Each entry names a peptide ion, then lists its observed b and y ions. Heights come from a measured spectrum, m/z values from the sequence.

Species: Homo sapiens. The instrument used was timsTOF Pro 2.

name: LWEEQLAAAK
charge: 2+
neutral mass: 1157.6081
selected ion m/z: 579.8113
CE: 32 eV
(218.150 40) (y2)
(289.187 27) (y3)
(300.171 157) (b2)
(360.224 102) (y4)
(429.213 65) (b3)
(473.308 49) (y5)
(558.256 37) (b4)
(601.367 90) (y6)
(686.314 47) (b5)
(730.409 251) (y7)
(799.398 52) (b6)
(859.452 999) (y8)
(870.436 24) (b7)
(941.473 17) (b8)
(1012.510 4) (b9)
(1045.531 138) (y9)

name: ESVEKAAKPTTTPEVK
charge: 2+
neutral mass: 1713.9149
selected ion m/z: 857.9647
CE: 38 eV
(573.288 860) (b5)
(715.362 999) (b7)
(843.457 126) (b8)
(872.472 619) (y8)
(1142.642 379) (y11)
(1270.737 177) (y12)

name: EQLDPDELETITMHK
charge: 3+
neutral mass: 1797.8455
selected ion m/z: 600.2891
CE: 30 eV
(258.108 75) (b2)
(284.172 83) (y2)
(365.699 131) (y6++)
(371.193 122) (b3)
(415.212 191) (y3)
(486.219 16) (b4)
(486.763 191) (y8++)
(516.260 307) (y4)
(551.284 129) (y9++)
(583.272 34) (b5)
(608.798 116) (y10++)
(629.344 193) (y5)
(657.324 999) (y11++)
(698.299 75) (b6)
(714.837 309) (y12++)
(730.392 462) (y6)
(771.379 349) (y13++)
(826.877 100) (b14++)
(827.342 82) (b7)
(859.434 188) (y7)
(940.426 109) (b8)
(972.518 113) (y8)
(1069.468 103) (b9)
(1101.561 95) (y9)
(1170.516 16) (b10)
(1216.588 77) (y10)
(1313.641 39) (y11)

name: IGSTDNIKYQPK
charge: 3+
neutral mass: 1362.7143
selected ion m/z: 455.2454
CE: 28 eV
(244.166 362) (y2)
(258.145 94) (b3)
(372.224 117) (y3)
(445.758 260) (y7++)
(503.272 94) (y8++)
(535.287 179) (y4)
(553.796 294) (y9++)
(588.262 171) (b6)
(597.312 144) (y10++)
(609.312 139) (b11++)
(625.822 999) (y11++)
(663.382 270) (y5)
(701.346 46) (b7)
(776.466 131) (y6)
(890.509 94) (y7)
(992.505 79) (b9)
(1005.536 221) (y8)
(1106.584 87) (y9)

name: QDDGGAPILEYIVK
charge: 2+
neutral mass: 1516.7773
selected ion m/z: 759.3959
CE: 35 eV
(244.093 451) (b2)
(246.181 244) (y2)
(359.120 489) (b3)
(359.265 369) (y3)
(416.141 266) (b4)
(473.163 125) (b5)
(522.329 304) (y4)
(544.200 668) (b6)
(641.253 358) (b7)
(651.371 407) (y5)
(754.337 304) (b8)
(764.455 152) (y6)
(867.421 255) (b9)
(877.539 461) (y7)
(974.592 999) (y8)
(996.463 109) (b10)
(1045.629 288) (y9)
(1102.651 299) (y10)
(1159.527 239) (b11)
(1159.672 195) (y11)
(1272.611 65) (b12)
(1274.699 76) (y12)
(1371.679 147) (b13)
(1389.726 119) (y13)